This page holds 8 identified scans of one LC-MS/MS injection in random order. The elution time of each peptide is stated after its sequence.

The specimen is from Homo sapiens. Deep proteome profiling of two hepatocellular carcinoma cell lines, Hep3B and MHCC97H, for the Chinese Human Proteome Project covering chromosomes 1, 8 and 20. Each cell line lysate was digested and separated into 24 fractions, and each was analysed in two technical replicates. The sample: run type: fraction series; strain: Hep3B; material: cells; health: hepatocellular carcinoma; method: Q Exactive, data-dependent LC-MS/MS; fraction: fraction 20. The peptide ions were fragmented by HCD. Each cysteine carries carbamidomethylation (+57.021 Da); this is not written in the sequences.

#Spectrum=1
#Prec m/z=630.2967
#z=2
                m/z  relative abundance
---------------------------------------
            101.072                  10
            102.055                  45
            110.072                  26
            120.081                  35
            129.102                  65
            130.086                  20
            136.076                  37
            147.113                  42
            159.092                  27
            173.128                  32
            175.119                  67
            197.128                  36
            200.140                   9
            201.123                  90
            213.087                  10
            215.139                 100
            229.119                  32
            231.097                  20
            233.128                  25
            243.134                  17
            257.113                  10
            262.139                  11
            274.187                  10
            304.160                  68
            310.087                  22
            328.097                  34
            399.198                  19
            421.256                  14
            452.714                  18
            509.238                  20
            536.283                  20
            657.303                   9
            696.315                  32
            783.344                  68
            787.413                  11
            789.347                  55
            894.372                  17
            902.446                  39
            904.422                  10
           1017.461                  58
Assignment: ELN(+0.98)LDQFHDK (almost certain)
Annotation:
ion	m/z
Imm-Q	101.072
a1	102.055
Imm-H	110.072
Imm-F	120.081
y1-H2O	129.102
y1-NH3	130.086
y1	147.113
internal LN(+0.98)-CO	201.123
a2	215.139
internal LN(+0.98)	229.119
b2	243.134
y2	262.139
y3	399.198
y8++	509.238
y5-NH3	657.303
b6-H2O	696.315
y6	789.347
y7	902.446
y8	1017.461
RT (min): 27.3

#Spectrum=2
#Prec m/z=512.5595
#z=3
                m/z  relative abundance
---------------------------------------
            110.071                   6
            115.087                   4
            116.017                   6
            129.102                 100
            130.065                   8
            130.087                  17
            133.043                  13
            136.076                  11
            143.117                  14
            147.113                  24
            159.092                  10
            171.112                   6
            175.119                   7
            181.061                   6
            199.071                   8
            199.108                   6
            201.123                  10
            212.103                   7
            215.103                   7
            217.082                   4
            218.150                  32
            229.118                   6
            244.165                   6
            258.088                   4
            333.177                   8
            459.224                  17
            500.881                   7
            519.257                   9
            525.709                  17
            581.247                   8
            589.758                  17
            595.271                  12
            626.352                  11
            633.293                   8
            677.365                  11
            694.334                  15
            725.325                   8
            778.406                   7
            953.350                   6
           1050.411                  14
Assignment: EDIKPCCNWDAK (almost certain)
Annotation:
ion	m/z
y1-H2O	129.102
y1-NH3	130.087
Imm-C(cam)	133.043
y1	147.113
Imm-W	159.092
y2-NH3	201.123
a2	217.082
y2	218.150
y3	333.177
y4	519.257
y8++	525.709
y9-NH3++	581.247
y9++	589.758
y5	633.293
b6-H2O	725.325
y7	953.350
y8	1050.411
RT (min): 18.7

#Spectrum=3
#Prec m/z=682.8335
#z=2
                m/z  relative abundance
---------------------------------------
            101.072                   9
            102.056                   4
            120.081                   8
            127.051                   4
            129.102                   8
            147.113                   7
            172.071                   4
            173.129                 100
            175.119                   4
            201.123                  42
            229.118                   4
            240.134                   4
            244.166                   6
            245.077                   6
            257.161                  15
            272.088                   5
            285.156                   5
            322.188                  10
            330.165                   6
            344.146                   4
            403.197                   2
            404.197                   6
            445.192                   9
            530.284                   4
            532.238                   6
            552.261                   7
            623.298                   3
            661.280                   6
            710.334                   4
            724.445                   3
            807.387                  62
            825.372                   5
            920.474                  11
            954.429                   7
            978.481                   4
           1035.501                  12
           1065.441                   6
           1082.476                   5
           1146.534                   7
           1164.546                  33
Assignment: TVEDLPSAFEEK (almost certain)
Annotation:
ion	m/z
Imm-E	102.056
Imm-F	120.081
y1-H2O	129.102
y1	147.113
a2	173.129
b2	201.123
internal VE	229.118
internal ED	245.077
b3	330.165
internal VED	344.146
internal PSAF	403.197
y7++	404.197
b4	445.192
internal PSAFE	532.238
y4	552.261
y5	623.298
internal PSAFEE	661.280
y6	710.334
y7	807.387
y8	920.474
y9	1035.501
y10-H2O	1146.534
y10	1164.546
RT (min): 30.5

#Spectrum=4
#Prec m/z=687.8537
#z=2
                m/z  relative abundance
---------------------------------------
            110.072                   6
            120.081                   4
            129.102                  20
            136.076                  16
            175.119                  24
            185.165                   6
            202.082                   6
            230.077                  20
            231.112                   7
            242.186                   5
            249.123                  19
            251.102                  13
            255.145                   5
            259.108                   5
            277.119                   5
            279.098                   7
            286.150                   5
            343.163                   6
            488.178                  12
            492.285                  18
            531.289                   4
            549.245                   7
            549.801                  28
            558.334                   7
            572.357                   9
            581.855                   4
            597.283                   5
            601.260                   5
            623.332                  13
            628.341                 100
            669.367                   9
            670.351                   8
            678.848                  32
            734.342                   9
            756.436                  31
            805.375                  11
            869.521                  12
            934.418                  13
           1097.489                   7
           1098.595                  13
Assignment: EFN(+0.98)NIKPGAVER (highly likely); else EFNN(+0.98)IKPGAVER (less likely)
Annotation for the first candidate:
ion	m/z
Imm-F	120.081
y1	175.119
internal N(+0.98)N-CO	202.082
internal N(+0.98)N	230.077
internal IK	242.186
a2	249.123
b2-H2O	259.108
b2	277.119
y2-H2O	286.150
internal N(+0.98)NI	343.163
b4-H2O	488.178
y9++	492.285
y5	531.289
y10++	549.801
b5-H2O	601.260
y11++	623.332
y6	628.341
parent-H2O++	678.848
y7	756.436
y8	869.521
y10	1098.595
RT (min): 18.2

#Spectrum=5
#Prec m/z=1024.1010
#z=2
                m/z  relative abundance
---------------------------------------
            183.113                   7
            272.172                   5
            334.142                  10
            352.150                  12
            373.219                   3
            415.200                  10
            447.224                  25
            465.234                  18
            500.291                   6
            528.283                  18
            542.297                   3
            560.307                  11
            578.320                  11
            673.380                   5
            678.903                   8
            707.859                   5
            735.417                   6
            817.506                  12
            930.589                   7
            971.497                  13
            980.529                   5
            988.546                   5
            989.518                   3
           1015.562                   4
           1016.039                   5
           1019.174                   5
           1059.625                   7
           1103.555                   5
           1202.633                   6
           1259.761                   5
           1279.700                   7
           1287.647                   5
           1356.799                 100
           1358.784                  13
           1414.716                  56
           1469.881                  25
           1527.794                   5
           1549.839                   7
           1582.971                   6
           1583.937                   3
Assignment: SYTLILPSLELPVLHVPR (almost certain)
Annotation:
ion	m/z
y2	272.172
b3-H2O	334.142
b3	352.150
b4-H2O	447.224
b4	465.234
b5-H2O	560.307
b5	578.320
y12++	678.903
y7	817.506
y8	930.589
y9	1059.625
y12	1356.799
y13	1469.881
y14	1582.971
RT (min): 53.0

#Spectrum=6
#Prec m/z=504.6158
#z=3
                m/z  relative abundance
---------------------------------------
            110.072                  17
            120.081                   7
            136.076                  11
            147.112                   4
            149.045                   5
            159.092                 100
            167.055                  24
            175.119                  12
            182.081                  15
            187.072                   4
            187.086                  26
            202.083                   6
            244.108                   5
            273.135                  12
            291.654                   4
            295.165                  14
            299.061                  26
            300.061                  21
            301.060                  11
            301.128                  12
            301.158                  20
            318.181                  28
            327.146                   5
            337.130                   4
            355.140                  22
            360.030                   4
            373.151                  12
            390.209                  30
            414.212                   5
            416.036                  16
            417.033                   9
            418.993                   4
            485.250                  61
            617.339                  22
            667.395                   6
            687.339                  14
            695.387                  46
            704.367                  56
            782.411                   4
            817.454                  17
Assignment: HYLAPLLSNLSQR (almost certain)
Annotation:
ion	m/z
Imm-H	110.072
Imm-Y	136.076
y1	175.119
internal SN	202.083
a2	273.135
b5++	291.654
b2	301.128
y3	390.209
b3	414.212
b4	485.250
y5	617.339
a6	667.395
y6-NH3	687.339
b6	695.387
y6	704.367
y7	817.454
RT (min): 34.8

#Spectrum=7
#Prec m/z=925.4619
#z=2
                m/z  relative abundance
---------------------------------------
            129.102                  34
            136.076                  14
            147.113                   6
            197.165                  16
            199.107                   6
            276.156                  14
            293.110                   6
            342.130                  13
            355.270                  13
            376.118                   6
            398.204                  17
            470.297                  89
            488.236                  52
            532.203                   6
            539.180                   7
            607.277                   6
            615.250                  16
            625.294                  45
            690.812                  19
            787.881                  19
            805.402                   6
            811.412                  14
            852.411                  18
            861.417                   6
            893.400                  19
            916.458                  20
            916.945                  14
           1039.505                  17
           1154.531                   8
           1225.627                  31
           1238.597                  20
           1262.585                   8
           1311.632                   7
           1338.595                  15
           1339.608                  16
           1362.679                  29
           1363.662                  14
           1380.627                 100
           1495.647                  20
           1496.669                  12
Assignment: KLLDPEDISVDHPDEK (almost certain)
Annotation:
ion	m/z
y1-H2O	129.102
y1	147.113
y2	276.156
internal DPE	342.130
b3	355.270
b4	470.297
y4	488.236
y5-H2O	607.277
y5	625.294
y12++	690.812
b14++	787.881
b7	811.412
b15++	852.411
y15++	861.417
parent-H2O++	916.458
parent-NH3++	916.945
y9	1039.505
y10	1154.531
b11	1225.627
b12	1362.679
y12	1380.627
y13	1495.647
RT (min): 26.3

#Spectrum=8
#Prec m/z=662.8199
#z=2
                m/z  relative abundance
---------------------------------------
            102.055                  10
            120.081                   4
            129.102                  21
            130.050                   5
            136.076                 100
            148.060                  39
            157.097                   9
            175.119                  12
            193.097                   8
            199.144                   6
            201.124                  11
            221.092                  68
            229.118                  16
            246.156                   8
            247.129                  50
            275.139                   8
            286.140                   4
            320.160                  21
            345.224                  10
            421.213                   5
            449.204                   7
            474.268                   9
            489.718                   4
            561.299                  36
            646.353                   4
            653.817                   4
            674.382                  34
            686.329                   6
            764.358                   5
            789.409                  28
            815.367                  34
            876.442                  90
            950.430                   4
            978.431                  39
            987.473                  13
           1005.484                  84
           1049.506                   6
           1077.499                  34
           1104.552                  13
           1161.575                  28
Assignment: YGVESDLSEVAR (almost certain)
Annotation:
ion	m/z
Imm-E	102.055
internal GV-CO	129.102
Imm-Y	136.076
internal GV	157.097
y1	175.119
a2	193.097
internal LS	201.124
b2	221.092
internal VE	229.118
y2	246.156
internal GVE	286.140
b3	320.160
y3	345.224
b4	449.204
y4	474.268
y5	561.299
parent-H2O++	653.817
y6	674.382
y7	789.409
y8	876.442
y9-H2O	987.473
y9	1005.484
y10	1104.552
y11	1161.575
RT (min): 28.5